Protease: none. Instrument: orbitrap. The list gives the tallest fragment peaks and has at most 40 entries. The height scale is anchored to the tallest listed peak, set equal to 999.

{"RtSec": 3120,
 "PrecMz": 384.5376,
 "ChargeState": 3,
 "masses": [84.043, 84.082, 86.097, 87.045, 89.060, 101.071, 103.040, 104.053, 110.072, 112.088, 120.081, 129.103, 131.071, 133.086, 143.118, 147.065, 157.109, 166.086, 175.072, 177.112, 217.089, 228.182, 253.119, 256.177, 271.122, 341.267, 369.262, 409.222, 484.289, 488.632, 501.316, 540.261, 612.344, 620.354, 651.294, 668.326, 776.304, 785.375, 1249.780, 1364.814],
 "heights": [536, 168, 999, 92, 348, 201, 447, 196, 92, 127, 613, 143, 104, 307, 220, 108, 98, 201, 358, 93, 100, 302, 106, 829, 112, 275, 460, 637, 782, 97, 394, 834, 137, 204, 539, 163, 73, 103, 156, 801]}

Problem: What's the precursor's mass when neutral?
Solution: A neutral mass of 1150.591 Da follows from (m/z − 1.00728) × 3.

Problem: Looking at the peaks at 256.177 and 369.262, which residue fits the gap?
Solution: Measured gap 113.085 versus residue mass 113.084: a match to leucine or isoleucine (L/I).

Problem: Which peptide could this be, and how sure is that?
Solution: RVLDQMRSF [high, 99%]

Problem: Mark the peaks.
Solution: imm L/I = 86.097 | imm Q = 101.071 | imm M = 104.053 | imm R-NH3 = 112.088 | imm F = 120.081 | y1 = 166.086 | a2 = 228.182 | y2 = 253.119 | b2 = 256.177 | a3 = 341.267 | b3 = 369.262 | y3 = 409.222 | b4 = 484.289 | y4 = 540.261 | b5 = 612.344 | y5-NH3 = 651.294 | y5 = 668.326

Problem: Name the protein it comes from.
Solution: Alpha-N-acetylglucosaminidase (NAGLU, P54802), residues 228 to 236.